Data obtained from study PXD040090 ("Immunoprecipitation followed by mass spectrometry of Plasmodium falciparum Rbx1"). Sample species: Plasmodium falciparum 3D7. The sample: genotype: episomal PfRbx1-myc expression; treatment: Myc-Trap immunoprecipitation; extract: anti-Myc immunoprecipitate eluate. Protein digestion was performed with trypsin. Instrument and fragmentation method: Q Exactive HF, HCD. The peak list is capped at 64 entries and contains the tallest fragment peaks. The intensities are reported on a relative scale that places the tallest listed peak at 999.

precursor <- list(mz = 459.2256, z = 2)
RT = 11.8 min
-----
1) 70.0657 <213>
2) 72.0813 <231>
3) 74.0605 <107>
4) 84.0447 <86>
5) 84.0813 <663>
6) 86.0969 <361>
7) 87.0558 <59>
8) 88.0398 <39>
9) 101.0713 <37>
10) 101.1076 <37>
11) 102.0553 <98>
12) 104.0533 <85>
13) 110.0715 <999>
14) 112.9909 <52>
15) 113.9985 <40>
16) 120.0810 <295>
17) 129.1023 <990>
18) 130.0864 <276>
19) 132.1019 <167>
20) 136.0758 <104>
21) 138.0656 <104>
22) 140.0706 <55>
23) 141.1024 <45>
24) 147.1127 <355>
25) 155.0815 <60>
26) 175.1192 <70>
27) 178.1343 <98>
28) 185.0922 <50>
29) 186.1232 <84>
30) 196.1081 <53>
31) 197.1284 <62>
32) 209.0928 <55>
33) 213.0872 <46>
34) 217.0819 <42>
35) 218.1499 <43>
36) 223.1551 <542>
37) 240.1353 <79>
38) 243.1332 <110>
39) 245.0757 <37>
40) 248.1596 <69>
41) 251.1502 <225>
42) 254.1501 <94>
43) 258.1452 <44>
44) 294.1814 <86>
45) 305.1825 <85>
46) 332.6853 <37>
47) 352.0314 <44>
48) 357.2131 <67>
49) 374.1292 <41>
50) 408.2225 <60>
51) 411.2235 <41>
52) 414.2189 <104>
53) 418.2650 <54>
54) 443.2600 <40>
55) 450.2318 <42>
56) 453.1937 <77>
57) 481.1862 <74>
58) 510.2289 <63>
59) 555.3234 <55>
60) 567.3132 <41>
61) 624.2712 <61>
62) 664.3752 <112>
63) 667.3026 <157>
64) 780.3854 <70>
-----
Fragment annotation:
- Imm-K-NH3, 84.0813
- Imm-L/I, 86.0969
- Imm-N, 87.0558
- Imm-D, 88.0398
- Imm-K, 101.1076
- Imm-H, 110.0715
- Imm-F, 120.0810
- y1-H2O, 129.1023
- y1-NH3, 130.0864
- y1, 147.1127
- a2, 223.1551
- int. IGS-H2O, 240.1353
- b2, 251.1502
- int. IGS, 258.1452
- y2, 294.1814
- int. GSDN, 374.1292
- y3, 408.2225
- b5, 510.2289
- b6, 624.2712
- y6, 667.3026
- y7, 780.3854
Best candidate: HIGSDNFK
Probability: 0.99
Not ruled out: none found
Formula: C40H60N12O13 | Calculated mass: 916.4403 Da | Precursor mass error: -4.0 ppm | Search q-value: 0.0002 | From protein: CRAL/TRIO domain-containing protein, putative (PF3D7_0626400, C6KTA0)